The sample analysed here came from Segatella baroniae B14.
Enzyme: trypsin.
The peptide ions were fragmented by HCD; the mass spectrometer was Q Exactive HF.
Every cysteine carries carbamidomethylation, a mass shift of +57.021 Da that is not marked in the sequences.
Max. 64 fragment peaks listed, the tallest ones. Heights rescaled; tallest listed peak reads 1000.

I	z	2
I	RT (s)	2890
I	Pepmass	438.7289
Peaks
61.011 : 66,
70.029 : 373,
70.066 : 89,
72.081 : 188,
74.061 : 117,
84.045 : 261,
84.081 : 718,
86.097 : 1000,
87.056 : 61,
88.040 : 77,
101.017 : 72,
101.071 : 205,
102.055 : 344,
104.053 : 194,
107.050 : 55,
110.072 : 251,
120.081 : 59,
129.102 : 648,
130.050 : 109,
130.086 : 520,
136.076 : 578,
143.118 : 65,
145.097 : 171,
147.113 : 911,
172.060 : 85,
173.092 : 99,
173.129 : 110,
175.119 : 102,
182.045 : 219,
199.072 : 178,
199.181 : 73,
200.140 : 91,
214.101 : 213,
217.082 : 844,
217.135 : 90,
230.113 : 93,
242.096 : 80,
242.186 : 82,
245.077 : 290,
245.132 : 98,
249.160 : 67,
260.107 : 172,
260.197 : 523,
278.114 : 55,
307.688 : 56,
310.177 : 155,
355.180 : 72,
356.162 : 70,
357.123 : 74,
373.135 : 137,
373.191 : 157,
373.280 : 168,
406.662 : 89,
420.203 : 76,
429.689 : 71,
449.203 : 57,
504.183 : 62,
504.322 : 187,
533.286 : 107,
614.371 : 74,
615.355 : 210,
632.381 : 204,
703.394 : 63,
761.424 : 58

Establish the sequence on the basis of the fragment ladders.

Neutral precursor mass: 875.443 Da, from m/z 438.7289 at charge 2+.

y series, read from the C-terminus, starting from water plus a proton (19.018):
y1 147.113: +128.095 = K
y2 260.197: +113.084 = L/I
y3 373.280: +113.083 = L/I
y4 504.322: +131.042 = M
y5 632.381: +128.059 = Q
y6 761.424: +129.043 = E
Subtract the last y ion from the whole peptide (MH+): 115.03 = D

b ions read from the N-terminal end; the starting point is a proton (1.007):
b2 245.077: +244.070 = tentatively D + E, or M(+15.99) + P, order unknown
b3 373.135: +128.058 = Q

The peptide DEQMILK is the match, with a theoretical mass of 875.442 Da. These steps cannot tell L from I.

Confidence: 0.99
Peak assignments:
147.11	y1
260.20	y2
373.28	y3
504.32	y4
632.38	y5
761.42	y6
245.08	b2
373.14	b3
129.10	y1-H2O
130.09	y1-NH3
242.19	y2-H2O
615.36	y5-NH3
88.04	a1
217.08	a2
217.14	MI-CO internal
245.13	MI internal
260.11	QM internal
373.19	QMI internal
84.05	immonium E-H2O
84.08	immonium K-NH3
86.10	immonium L/I
101.07	immonium Q
102.06	immonium E
104.05	immonium M